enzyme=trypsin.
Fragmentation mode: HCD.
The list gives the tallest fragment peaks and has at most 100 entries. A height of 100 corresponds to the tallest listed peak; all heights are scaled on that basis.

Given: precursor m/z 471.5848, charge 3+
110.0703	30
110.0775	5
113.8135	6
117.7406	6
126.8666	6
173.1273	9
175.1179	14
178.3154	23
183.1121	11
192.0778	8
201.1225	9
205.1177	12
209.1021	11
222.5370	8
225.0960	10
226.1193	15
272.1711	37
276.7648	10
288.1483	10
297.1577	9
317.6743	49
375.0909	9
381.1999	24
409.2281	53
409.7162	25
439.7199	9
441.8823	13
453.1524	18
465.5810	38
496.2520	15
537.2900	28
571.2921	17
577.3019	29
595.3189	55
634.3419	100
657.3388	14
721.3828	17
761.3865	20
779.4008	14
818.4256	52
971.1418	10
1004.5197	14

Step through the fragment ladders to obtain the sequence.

Taking the precursor at m/z 471.5848 with its charge of 3+, we get a neutral mass of 1411.733 Da.

y series, C-terminal residue first, counted from water plus a proton (19.018):
y1 175.1179: +156.1001 = R
y2 272.1711: +97.0532 = P
y3 409.2281: +137.0570 = H
y4 537.2900: +128.0619 = Q
y5 634.3419: +97.0519 = P
y6 721.3828: +87.0409 = S
y7 818.4256: +97.0428 = P
Difference between MH+ and the last y ion: 594.31 = a gap that this step does not resolve

Series: b; read from: N-terminus; start: a proton (1.007):
b2 201.1225: +200.1152 = a gap that may be L/I + S, or T + V (this step gives no order)
b(n) 496.2520: +295.1295 = a gap that this step does not resolve
b(n) 595.3189: +99.0669 = V
b(n) 779.4008: +184.0819 = a gap that may be P + S (this step gives no order)
b(n) 1004.5197: +225.1189 = a gap that may be P + Q (this step gives no order)
MH+ minus water minus the last b ion: 390.21 = a gap that this step does not resolve

From these steps alone: <gap 200.1152><gap 295.1295>VPSPQHPR.

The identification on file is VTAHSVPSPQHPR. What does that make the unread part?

VT weighs 200.116, for the gap of 200.1152.
AHS weighs 295.128, for the gap of 295.1295.
Its calculated mass is 1411.732 Da, and the precursor gives 1411.733.

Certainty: secure
Matched peaks: [(110.0703, "imm. H"), (173.1273, "a2"), (175.1179, "y1"), (183.1121, "b2-H2O"), (201.1225, "b2"), (205.1177, "y3^2"), (209.1021, "int(AH)"), (225.0960, "int(HS)"), (226.1193, "int(PQ)"), (272.1711, "y2"), (317.6743, "y5^2"), (381.1999, "b8-H2O^2"), (409.2281, "y3"), (409.7162, "y7^2"), (465.5810, "prec-H2O^3"), (496.2520, "b5"), (537.2900, "y4"), (571.2921, "b11^2"), (577.3019, "b6-H2O"), (595.3189, "b6"), (634.3419, "y5"), (657.3388, "y12^2"), (721.3828, "y6"), (761.3865, "b8-H2O"), (779.4008, "b8"), (818.4256, "y7"), (1004.5197, "b10")]